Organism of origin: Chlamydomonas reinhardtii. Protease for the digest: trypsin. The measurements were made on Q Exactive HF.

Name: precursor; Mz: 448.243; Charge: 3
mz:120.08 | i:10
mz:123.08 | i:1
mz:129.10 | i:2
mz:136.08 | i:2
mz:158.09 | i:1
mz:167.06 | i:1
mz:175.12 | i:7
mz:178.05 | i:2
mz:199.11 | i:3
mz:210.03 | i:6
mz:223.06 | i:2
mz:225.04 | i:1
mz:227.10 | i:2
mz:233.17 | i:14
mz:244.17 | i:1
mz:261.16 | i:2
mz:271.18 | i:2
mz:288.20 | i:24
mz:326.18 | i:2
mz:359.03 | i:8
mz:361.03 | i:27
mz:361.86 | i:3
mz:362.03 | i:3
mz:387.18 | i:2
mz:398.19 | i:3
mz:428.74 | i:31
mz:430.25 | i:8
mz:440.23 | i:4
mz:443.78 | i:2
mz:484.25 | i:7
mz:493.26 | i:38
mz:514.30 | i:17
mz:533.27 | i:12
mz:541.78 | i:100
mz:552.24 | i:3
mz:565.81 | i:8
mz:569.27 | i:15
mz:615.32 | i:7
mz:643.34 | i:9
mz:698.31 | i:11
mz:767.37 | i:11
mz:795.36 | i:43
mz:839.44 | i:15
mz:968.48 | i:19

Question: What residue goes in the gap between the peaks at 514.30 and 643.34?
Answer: Subtraction gives 129.04, which matches the residue mass of glutamate (E) (129.04).

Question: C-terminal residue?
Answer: R, arginine.

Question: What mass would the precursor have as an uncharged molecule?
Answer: Evaluating 3 × (m/z − 1.00728) gives 1341.707 Da.

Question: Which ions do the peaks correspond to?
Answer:
  175.12 y1
  288.20 y2
  514.30 y4
  643.34 y5
  428.74 y7^2
  493.26 y8^2
  541.78 y9^2
  615.32 y10^2
  261.16 b2
  158.09 y1-17
  271.18 y2-17
  839.44 y7-17
  968.48 y8-17
  484.25 y8-18^2
  533.27 y9-17^2
  233.17 a2
  199.11 internal-PE-28
  227.10 internal-PE
  440.23 internal-PEGR
  569.27 internal-PEGRE
  120.08 imm F

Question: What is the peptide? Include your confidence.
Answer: LFPEGREPEIR
Probability: 99%
Runners-up: -

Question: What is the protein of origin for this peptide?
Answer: Uncharacterized protein (CHLRE_16g680454v5, A8JAB9), residues 90 to 100.

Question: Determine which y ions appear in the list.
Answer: y1, y2, y4, y5, y7, y8, y9 and y10.

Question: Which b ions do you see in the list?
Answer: b2.

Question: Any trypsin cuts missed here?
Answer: 1, namely after R6.